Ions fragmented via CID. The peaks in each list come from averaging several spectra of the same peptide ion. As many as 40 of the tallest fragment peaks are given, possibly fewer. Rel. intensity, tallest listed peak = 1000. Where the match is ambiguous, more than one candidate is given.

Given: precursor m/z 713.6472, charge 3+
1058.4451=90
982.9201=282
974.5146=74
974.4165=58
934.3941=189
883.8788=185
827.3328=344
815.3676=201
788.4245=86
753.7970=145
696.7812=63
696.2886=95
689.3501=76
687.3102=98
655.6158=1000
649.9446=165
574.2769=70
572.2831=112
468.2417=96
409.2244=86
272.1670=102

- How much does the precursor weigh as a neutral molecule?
  Take the m/z, subtract 1.00728, multiply what remains by 3, and you get 2137.920 Da.

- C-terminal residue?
  It is arginine (R).

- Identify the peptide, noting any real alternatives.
  SSPTLFDMMANEQDYHPR
Probability: 0.99

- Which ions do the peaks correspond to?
  655.6158 [y16+++], 827.3328 [y13++], 815.3676 [y6], 883.8788 [y14++], 753.7970 [y12++], 572.2831 [y4], 272.1670 [y2], 687.3102 [y5], 468.2417 [b5-H2O], 696.2886 [y11++], 1058.4451 [y8], 409.2244 [y3], 574.2769 [int(PTLFD)], 696.7812 [y11++ isotope]